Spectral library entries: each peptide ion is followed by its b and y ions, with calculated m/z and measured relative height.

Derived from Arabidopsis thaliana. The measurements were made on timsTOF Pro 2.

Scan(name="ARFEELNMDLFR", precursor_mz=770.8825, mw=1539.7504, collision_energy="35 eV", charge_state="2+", ions={435.271: (61, "y3"), 681.339: (36, "y5"), 746.383: (100, "b6"), 860.426: (37, "b7"), 908.466: (65, "y7"), 991.467: (57, "b8"), 1106.494: (41, "b9"), 1219.578: (21, "b10"), 1313.620: (33, "y10")})

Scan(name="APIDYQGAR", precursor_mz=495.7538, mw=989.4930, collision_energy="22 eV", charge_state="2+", ions={431.236: (92, "y4"), 560.271: (69, "b5"), 594.299: (62, "y5"), 688.330: (100, "b6"), 709.326: (75, "y6"), 745.352: (82, "b7"), 822.410: (75, "y7"), 919.463: (97, "y8")})

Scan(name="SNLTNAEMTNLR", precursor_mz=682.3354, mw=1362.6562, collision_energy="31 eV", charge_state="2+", ions={402.246: (49, "y3"), 416.214: (35, "b4"), 634.334: (39, "y5"), 763.377: (100, "y6"), 834.414: (68, "y7"), 861.377: (46, "b8"), 948.457: (64, "y8"), 1049.504: (69, "y9")})

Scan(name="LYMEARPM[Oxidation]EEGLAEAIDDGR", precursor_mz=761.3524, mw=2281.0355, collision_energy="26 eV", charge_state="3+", ions={347.167: (38, "y3"), 423.701: (90, "y8²⁺"), 462.194: (58, "y4"), 537.238: (47, "b4"), 575.278: (55, "y5"), 646.315: (75, "y6"), 662.289: (73, "b11²⁺"), 718.831: (61, "b12²⁺"), 754.350: (84, "b13²⁺"), 759.841: (63, "y14²⁺"), 764.376: (79, "b6"), 775.358: (54, "y7"), 818.871: (94, "b14²⁺"), 846.395: (59, "y8"), 854.389: (66, "b15²⁺"), 873.410: (87, "y16²⁺"), 937.931: (100, "y17²⁺"), 1003.451: (66, "y18²⁺"), 1016.501: (54, "y10"), 1084.983: (67, "y19²⁺"), 1137.507: (11, "b9"), 1323.571: (20, "b11")})